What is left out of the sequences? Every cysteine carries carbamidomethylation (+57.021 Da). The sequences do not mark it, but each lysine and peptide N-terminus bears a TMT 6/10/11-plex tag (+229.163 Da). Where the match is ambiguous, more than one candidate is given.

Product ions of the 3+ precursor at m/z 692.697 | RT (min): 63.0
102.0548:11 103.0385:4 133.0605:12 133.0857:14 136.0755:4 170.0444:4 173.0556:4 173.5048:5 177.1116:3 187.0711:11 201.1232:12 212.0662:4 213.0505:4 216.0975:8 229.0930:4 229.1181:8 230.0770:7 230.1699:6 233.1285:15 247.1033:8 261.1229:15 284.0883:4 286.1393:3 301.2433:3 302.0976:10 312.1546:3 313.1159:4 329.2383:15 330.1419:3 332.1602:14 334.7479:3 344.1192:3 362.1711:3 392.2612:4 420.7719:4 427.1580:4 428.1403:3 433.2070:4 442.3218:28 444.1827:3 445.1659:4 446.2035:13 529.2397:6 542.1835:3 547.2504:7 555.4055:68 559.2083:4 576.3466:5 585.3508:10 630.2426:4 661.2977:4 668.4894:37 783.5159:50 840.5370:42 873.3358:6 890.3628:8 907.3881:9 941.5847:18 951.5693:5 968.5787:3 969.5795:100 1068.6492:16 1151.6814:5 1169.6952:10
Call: VLLLDGEVTPYANTNNN (99%)
Mods: only the fixed ones | Theoretical neutral mass: 2075.0738 Da | From protein: Plasma membrane calcium-transporting ATPase 4 (ATP2B4, P23634) | Location: 1202-1218 | Organism: Homo sapiens | Observed mass: 2075.069 Da | Residues whose order the peaks leave open: P10-N15
Ions assigned: 102.0548 [imm. E]; 133.0605 [y1]; 136.0755 [imm. Y]; 173.0556 [int. DG]; 187.0711 [int. GE]; 201.1232 [int. VT]; 216.0975 [int. NT]; 229.0930 [y2-H2O]; 229.1181 [int. LD]; 230.0770 [y2-NH3]; 230.1699 [whole tag]; 233.1285 [int. PY-CO]; 247.1033 [y2]; 261.1229 [int. PY]; 284.0883 [int. DGE-H2O]; 286.1393 [int. LDG]; 301.2433 [a1]; 302.0976 [int. DGE]; 329.2383 [b1]; 330.1419 [int. NTN]; 332.1602 [int. PYA]; 344.1192 [y3-NH3]; 362.1711 [int. TPY]; 433.2070 [int. TPYA]; 442.3218 [b2]; 444.1827 [y4-H2O]; 445.1659 [y4-NH3]; 446.2035 [int. PYAN]; 547.2504 [int. PYANT]; 555.4055 [b3]; 559.2083 [y5-NH3]; 630.2426 [y6-NH3]; 668.4894 [b4]; 783.5159 [b5]; 840.5370 [b6]; 890.3628 [y8-NH3]; 907.3881 [y8]; 941.5847 [a7]; 951.5693 [b7-H2O]; 969.5795 [b7]; 1068.6492 [b8]; 1151.6814 [b9-H2O]; 1169.6952 [b9]

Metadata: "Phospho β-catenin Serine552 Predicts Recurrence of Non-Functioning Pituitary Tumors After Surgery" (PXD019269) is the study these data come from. Sample: Homo sapiens. Sample details: material: pituitary tumour tissue; clinical group: non-functioning pituitary tumour; extract: TiO2 phosphopeptide enrichment; tmt channels: non-invasive/non-recurrent (126), invasive (127, 129), recurrent (130); fraction: bRPLC fraction 11. The proteins had been digested by trypsin. Instrument: LTQ Orbitrap; fragmentation: HCD.